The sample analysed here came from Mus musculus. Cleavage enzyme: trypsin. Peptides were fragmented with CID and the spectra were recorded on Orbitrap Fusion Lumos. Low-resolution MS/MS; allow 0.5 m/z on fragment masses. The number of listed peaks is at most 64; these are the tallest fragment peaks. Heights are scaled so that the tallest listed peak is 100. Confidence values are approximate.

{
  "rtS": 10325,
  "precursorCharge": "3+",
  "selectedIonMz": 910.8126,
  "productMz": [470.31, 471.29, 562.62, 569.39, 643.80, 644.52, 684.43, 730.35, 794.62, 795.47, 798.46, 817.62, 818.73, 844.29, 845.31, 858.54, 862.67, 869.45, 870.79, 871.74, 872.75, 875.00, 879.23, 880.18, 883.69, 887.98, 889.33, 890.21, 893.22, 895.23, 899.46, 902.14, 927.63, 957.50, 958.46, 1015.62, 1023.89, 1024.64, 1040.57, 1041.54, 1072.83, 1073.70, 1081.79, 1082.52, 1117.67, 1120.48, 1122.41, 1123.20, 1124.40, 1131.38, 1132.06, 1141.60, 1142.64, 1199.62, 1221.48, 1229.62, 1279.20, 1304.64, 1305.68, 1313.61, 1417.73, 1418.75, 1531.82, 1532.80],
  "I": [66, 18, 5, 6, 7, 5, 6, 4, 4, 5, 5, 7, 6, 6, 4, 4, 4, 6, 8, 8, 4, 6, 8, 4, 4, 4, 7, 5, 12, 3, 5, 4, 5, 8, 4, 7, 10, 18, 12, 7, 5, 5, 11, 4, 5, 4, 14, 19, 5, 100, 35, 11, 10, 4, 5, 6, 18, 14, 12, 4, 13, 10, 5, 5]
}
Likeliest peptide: (tmt)-QAQLQELTYLNGGSENADVPVVR
Posterior probability: 99%
Other possibilities: none in contention
Mods: a TMT 6/10/11-plex tag on the N-terminus; Chemical formula: C115[13C]4H193N32[15N]O40; Theoretical neutral mass: 2729.4187 Da; Precursor error: -1.0 ppm; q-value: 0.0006; From protein: KH domain-containing, RNA-binding, signal transduction-associated protein 3 (Khdrbs3, Q9R226); Protein positions: 165-187
Fragment matches:
1131.38  b19++
470.31  y4
471.29  y4 M+1
1304.64  b9
1417.73  b10
1305.68  b9 M+1
1040.57  b7
1141.60  b8
1081.79  b18++
1023.89  b17++
1418.75  b10 M+1
1041.54  b7 M+1
869.45  y8
684.43  y6
569.39  y5
798.46  b5
1532.80  b11 M+1
1531.82  b11
927.63  b6
899.46  a6
1313.61  y13
1199.62  y12